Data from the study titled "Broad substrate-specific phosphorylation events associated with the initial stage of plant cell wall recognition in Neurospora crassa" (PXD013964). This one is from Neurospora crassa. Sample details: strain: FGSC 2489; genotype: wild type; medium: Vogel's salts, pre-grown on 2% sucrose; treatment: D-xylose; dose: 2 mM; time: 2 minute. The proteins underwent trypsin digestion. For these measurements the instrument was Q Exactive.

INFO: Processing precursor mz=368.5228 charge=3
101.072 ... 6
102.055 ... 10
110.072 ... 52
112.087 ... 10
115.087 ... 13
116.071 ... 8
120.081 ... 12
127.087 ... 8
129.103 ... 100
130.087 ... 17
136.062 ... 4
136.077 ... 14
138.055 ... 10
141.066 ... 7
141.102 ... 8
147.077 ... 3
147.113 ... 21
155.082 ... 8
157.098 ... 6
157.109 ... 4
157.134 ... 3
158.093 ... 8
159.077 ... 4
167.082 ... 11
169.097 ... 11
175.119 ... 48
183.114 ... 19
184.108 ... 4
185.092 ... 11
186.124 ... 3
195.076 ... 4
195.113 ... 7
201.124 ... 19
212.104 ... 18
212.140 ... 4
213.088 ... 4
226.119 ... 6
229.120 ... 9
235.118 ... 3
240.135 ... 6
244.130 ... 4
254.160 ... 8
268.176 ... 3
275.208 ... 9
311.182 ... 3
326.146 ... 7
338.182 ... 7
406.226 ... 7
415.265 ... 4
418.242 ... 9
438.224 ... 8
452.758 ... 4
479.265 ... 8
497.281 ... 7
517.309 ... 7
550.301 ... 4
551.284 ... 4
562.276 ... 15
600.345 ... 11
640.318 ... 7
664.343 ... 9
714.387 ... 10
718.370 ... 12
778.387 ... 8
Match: IDPNNAGM(ox)KK
P(correct): 99%
Modifications: oxidation on M8; Bonds covered: 7 of 9; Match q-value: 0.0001; Species: Neurospora crassa; Precursor neutral mass: 1102.547 Da
Interpreted peaks:
| m/z | ion |
|---|---|
| 129.103 | y1-H2O |
| 130.087 | y1-NH3 |
| 147.113 | y1 |
| 201.124 | a2 |
| 229.120 | b2 |
| 240.135 | y4++ |
| 275.208 | y2 |
| 406.226 | y8-CH4SO++ |
| 415.265 | y4-CH4SO |
| 438.224 | y8++ |
| 479.265 | y4 |
| 550.301 | y5 |
| 600.345 | y6-CH4SO |
| 664.343 | y6 |
| 714.387 | y7-CH4SO |
| 778.387 | y7 |